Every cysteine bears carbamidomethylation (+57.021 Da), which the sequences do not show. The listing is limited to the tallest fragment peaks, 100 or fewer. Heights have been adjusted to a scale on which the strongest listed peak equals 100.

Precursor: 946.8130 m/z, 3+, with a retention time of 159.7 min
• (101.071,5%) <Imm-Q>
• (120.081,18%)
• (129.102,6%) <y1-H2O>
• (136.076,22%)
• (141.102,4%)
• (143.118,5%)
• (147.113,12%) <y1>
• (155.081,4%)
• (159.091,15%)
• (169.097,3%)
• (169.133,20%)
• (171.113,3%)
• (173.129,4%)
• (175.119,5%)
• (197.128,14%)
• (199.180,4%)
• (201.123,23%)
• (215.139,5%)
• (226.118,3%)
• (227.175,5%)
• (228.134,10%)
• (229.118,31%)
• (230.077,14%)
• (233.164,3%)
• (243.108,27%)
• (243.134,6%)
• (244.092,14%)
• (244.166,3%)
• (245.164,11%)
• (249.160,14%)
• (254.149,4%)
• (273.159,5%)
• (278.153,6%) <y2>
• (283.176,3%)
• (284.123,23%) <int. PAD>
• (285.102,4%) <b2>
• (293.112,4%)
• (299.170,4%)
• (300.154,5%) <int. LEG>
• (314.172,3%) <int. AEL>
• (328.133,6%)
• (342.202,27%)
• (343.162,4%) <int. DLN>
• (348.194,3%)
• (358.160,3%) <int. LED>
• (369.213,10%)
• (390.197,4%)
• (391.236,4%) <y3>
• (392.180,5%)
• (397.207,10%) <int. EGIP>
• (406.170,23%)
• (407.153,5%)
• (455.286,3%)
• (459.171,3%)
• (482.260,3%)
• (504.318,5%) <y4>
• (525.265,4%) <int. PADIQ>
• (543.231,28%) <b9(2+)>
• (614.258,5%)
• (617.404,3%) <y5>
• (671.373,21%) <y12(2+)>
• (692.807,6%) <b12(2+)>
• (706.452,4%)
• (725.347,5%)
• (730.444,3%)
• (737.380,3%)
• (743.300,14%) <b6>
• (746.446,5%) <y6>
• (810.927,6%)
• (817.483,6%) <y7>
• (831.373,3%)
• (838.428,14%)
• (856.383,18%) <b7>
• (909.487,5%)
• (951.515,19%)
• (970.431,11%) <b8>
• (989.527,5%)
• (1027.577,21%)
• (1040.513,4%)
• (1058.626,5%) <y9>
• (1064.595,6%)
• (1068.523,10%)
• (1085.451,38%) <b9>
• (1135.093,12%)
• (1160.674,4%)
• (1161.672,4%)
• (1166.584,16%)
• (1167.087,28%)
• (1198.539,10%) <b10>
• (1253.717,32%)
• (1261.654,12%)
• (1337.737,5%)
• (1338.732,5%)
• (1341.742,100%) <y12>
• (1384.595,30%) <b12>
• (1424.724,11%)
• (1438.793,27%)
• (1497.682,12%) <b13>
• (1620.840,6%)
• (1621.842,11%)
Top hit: M(+15.99)HTLEDLNDLEGIPADIQAELLLMK
Probability: 0.50
Lower-ranked matches: M(+15.99)HTLEDLNDLEGIPADLQAELLLMK (confidence 0.50)
Neutral mass: 2837.417 Da

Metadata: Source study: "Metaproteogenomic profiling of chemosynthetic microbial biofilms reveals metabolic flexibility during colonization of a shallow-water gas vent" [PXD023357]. The sample: organism: microbial mat metagenome (Epsilon- and Gammaproteobacteria); material: filamentous microbial biofilm; setting: shallow-water marine gas vent, about 3 m depth; extract: total protein, Laemmli buffer and urea, in-gel trypsin digest; method: label-free nanoLC-MS/MS, C18, Q Exactive HF, data-dependent acquisition. Enzymatic digestion was performed using trypsin.